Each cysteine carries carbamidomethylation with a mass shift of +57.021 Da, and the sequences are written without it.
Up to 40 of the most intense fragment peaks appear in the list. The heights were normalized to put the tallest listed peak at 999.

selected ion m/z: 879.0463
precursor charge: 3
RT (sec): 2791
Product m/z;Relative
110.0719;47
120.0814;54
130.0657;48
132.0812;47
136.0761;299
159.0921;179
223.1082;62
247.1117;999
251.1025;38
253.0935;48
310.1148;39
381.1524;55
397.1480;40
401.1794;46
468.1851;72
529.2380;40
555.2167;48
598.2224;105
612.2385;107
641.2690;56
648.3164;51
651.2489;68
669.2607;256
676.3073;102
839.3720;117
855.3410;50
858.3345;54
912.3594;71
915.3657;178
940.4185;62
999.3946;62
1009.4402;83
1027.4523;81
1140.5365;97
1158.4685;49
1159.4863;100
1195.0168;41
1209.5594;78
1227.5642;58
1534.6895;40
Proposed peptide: ERDQFYTSLSYSGWGGSSGHDAPM
Reliability: secure, 99%
Modified residues: none
Monoisotopic mass: 2634.1081 Da
Matched intensity: 75%
Bond coverage: 13 of 23
Source protein: ADP-ribosylhydrolase ARH1 (ADPRH, P54922)
Protein's organism: Homo sapiens
Marked peaks:
247.1117  y2
915.3657  y10
1158.4685  y12
401.1794  b3
529.2380  b4
676.3073  b5
839.3720  b6
940.4185  b7
1027.4523  b8
1140.5365  b9
1227.5642  b10
1534.6895  b13
1159.4863  b21^2
1195.0168  b22^2
1009.4402  b8-18
1209.5594  b10-18
648.3164  a5
223.1082  int SY-28
251.1025  int SY
253.0935  int HD
310.1148  int GHD
381.1524  int GHDA
397.1480  int SGHD
110.0719  Imm-H
120.0814  Imm-F
136.0761  Imm-Y
159.0921  Imm-W

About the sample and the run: The sample was taken from Homo sapiens. The spectra were recorded with HCD fragmentation.